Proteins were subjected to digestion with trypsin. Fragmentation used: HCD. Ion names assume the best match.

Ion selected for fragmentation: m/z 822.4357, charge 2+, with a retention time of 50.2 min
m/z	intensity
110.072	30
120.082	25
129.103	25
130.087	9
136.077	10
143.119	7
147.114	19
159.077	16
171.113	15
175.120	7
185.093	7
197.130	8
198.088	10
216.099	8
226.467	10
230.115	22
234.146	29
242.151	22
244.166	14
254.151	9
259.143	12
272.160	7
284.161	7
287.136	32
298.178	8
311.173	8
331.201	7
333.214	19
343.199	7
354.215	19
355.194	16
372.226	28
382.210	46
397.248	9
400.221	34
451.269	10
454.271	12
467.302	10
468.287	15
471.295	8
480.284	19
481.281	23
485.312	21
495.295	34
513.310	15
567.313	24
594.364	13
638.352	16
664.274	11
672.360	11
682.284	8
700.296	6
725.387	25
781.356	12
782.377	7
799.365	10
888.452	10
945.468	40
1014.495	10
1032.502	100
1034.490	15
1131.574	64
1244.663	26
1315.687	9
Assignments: 147.114 y1 +K | 234.146 y2 +S | 333.214 y3 +V | 480.284 y4 +F | 567.313 y5 +S | 638.352 y6 +A | 725.387 y7 +S | 888.452 y8 +Y | 945.468 y9 +G | 1032.502 y10 +S | 1131.574 y11 +V | 1244.663 y12 +L | 1315.687 y13 +A | 171.113 b2 +LG | 272.160 b3 +T | 400.221 b5 +GA | 513.310 b6 +L | 129.103 y1-H2O | 130.087 y1-NH3 | 1014.495 y10-H2O | 254.151 b3-H2O | 311.173 b4-H2O | 382.210 b5-H2O | 495.295 b6-H2O | 594.364 b7-H2O | 143.119 a2 | 244.166 a3 | 372.226 a5 | 485.312 a6 | 159.077 internal GT | 198.088 internal GTG-H2O | 216.099 internal GTG | 230.115 internal TGA | 242.151 internal GAL | 287.136 internal GTGA | 343.199 internal TGAL | 120.082 imm. F | 136.077 imm. Y
Match: LGTGALVSGYSASFVSK - secure, 99%
Precursor mass error: +0.1 ppm
Intensity explained: 74%
Cleavages seen: 15 of 16
Order taken from the database: L1-G2